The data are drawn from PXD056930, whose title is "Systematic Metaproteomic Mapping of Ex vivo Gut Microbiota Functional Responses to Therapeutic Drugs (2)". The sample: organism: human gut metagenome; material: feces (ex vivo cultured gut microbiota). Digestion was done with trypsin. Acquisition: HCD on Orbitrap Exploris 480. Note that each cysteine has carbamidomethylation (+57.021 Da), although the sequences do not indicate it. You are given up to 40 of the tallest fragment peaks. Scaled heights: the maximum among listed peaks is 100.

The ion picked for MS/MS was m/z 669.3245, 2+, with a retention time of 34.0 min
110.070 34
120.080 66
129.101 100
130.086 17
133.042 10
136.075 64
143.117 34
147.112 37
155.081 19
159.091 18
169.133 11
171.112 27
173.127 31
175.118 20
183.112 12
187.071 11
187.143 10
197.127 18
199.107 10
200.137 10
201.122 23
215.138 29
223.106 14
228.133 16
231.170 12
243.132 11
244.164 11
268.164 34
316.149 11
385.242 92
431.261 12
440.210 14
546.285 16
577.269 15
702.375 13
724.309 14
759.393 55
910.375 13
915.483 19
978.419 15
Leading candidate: LSLNWM(ox)AACGAK 90%
Modifications: oxidation on M6
Theoretical neutral mass: 1336.6268 Da
Precursor mass error: +5.7 ppm
Intensity explained: 30%
Bonds covered: 5 of 11
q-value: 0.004
Order not fixed by the main ion series: L1-S2, L3-N4, A7-A11
Fragment annotation:
* 129.101 = y1-H2O+
* 130.086 = y1-NH3+
* 133.042 = C(cam) immonium
* 147.112 = y1+
* 159.091 = W immonium
* 173.127 = a2+
* 183.112 = b2-H2O+
* 200.137 = y2-H2O+
* 201.122 = b2+
* 577.269 = y6+
* 724.309 = y7+
* 910.375 = y8+
Probably co-isolated: FNDKGEMVGLGVGGVDGNLK, charge 3, m/z 669.34; its peaks: y4+ 431.261, y5+ 546.285, y7+ 702.375, y8+ 759.393, y10+ 915.483